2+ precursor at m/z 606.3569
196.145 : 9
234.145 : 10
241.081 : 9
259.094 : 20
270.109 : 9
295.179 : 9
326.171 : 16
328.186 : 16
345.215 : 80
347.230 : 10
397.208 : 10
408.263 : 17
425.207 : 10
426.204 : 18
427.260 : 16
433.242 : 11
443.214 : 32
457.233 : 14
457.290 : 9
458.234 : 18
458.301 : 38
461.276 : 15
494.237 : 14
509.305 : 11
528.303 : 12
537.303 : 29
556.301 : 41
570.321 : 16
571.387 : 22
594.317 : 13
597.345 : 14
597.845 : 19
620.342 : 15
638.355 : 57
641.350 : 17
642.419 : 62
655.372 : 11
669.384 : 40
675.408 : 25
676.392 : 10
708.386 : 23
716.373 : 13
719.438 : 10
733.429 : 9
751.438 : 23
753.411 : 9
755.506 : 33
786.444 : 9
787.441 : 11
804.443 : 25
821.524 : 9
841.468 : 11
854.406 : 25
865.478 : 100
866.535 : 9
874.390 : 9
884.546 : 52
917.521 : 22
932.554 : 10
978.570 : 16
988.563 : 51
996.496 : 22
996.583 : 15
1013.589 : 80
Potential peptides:
#1 VVEEIAIIPTK, probability 90%
Modifications: none | Chemical formula: C56H98N12O17 | Calculated monoisotopic mass: 1210.7173 Da | Bonds covered: 7 of 10 | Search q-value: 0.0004 | Precursor neutral mass: 1210.699 Da | Residues whose order the peaks leave open: P9-K11
Peak labels:
y3: 345.215
y4: 458.301
y5: 571.387
y6: 642.419
y7: 755.506
y8: 884.546
y9: 1013.589
b3: 328.186
b4: 457.233
b5: 570.321
b6: 641.350
y8-H2O: 866.535
y9-NH3: 996.583
prec-NH3 2+: 597.845
internal EIAI: 427.260
internal EEIA: 443.214

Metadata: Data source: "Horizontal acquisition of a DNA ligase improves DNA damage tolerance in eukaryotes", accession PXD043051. Sample source (organism): Adineta vaga. Proteolysis was carried out with trypsin. Acquisition was done on timsTOF Pro.